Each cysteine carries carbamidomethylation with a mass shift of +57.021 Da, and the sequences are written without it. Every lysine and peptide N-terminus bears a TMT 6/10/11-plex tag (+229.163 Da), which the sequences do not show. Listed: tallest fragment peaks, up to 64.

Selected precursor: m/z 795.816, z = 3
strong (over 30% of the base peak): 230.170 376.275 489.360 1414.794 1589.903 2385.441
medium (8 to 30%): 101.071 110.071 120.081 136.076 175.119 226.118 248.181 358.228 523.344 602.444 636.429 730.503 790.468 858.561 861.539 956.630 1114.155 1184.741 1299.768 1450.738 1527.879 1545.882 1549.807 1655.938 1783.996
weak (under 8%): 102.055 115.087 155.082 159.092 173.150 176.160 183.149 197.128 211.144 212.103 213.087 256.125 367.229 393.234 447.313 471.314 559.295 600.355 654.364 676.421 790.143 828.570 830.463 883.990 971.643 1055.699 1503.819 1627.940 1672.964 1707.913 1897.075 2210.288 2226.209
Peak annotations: 376.275 y1, 489.360 y2, 602.444 y3, 730.503 y4, 858.561 y5, 971.643 y6, 358.228 b1, 471.314 b2, 828.570 b3, 956.630 b4, 1055.699 b5, 1184.741 b6, 1299.768 b7, 1414.794 b8, 1527.879 b9, 1655.938 b10, 1783.996 b11, 1897.075 b12, 883.990 b11-17^2, 1627.940 a10, 790.143 precursor-17^3, 2385.441 precursor, 101.071 immonium Q, 102.055 immonium E, 230.170 cleaved tag
Best hit: QIKQVEDDIQQLLK (very strong)
Chemical formula: C98[13C]12H188N23[15N]3O31
Calculated monoisotopic mass: 2384.4247 Da
Cleavages seen: 13 of 13
Protein: 26S proteasome regulatory subunit 7 (PSMC2, P35998)
Position in protein: 44-57

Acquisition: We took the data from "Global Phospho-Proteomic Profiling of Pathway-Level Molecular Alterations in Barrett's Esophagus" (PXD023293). The biological material was derived from Homo sapiens. Sample details: material: esophageal biopsy; multiplexed: Barrett's esophagus, paired adjacent normal and non-Barrett's control biopsies. Proteolysis was carried out with trypsin. The instrument used was Q Exactive HF-X. The peak lists were processed by MaxQuant, which moves fragments of known charge to their 1+ m/z.